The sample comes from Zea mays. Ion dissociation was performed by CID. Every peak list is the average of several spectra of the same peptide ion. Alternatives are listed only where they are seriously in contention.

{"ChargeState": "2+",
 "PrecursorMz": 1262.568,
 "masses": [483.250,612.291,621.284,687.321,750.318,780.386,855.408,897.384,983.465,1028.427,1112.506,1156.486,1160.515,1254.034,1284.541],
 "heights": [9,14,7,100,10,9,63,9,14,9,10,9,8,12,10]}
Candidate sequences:
- VETYQEFMQQQEQPAPGTQVEG	high, 90%
Elemental formula: C108H162N28O40S; Explained intensity: 94%; Cleavages seen: 10 of 21; Residues whose order the peaks leave open: V1-Q5, P14-A15, P16-G22
Peak labels: 687.321 [y7], 855.408 [y9], 983.465 [y10], 1112.506 [y11], 621.284 [b5], 750.318 [b6], 897.384 [b7], 1028.427 [b8], 1156.486 [b9], 1284.541 [b10], 1254.034 [prec-NH3^2], 483.250 [PGTQV internal], 612.291 [PGTQVE internal]